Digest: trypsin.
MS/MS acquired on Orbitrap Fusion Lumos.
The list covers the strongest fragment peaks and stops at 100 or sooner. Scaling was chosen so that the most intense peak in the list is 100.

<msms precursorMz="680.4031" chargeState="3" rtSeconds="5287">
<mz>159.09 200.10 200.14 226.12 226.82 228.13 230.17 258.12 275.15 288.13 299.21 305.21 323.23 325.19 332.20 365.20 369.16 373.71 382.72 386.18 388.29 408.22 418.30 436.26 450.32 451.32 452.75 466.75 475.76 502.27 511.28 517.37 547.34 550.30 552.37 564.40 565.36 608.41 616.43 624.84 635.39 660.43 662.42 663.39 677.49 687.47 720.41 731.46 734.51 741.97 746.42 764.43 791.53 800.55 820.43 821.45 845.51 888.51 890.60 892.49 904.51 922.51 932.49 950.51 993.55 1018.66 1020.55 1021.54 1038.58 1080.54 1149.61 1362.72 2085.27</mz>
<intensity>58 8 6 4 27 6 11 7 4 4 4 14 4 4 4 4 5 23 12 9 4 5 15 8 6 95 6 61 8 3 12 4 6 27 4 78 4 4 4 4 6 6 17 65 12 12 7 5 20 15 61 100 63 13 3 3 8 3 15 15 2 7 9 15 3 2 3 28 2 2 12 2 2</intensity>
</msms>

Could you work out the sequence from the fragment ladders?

For the precursor at m/z 680.4031 in charge state 3+, the neutral mass is 2038.187 Da.

y ions in order from the C-terminus, measured from water plus a proton (19.018):
y1 451.32: +432.30 = K(+304.21)
y2 564.40: +113.08 = L/I
y3 677.49: +113.09 = L/I
y4 734.51: +57.02 = G
y5 791.53: +57.02 = G
y6 890.60: +99.07 = V
y7 1018.66: +128.06 = Q
From the last y ion to the whole peptide (MH+): 1020.53 = unidentified residues

We read the b series from the N-terminus, starting from a proton (1.007):
b1 436.26: +435.25 = M with the terminal +304.21
b2 550.30: +114.04 = N
b4 764.43: +214.13 = a gap consistent with L/I + T
b5 950.51: +186.08 = W
b6 1021.54: +71.03 = A
b7 1149.61: +128.07 = Q
b ion 1362.72: +213.11 = a gap consistent with G + R, or N + V
Beyond the last b ion, up to the whole peptide (MH+, less water): 658.46 = unidentified residues

Partial sequence: [TMTpro]-MN(214.13 Da)WAQVGGLLK[TMTpro]. Each L may be isoleucine.

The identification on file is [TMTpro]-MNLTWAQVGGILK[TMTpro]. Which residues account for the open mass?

The gap of 214.13 is LT, calculated 214.132.
The peptide's calculated mass is 2038.189 Da.

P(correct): 99%
Interpreted peaks:
764.43: b4
451.32: y1
564.40: y2
791.53: y5
746.42: b4-H2O
159.09: immonium W
1021.54: b6
550.30: b2
734.51: y4
950.51: b5
890.60: y6
305.21: cleaved tag
677.49: y3
1149.61: b7
932.49: b5-H2O
386.18: internal WAQ
436.26: b1
200.10: internal AQ
922.51: a5
258.12: internal WA
228.13: internal NL
200.14: internal NL-CO
635.39: a3
288.13: internal TW
993.55: a6
1018.66: y7
1362.72: b10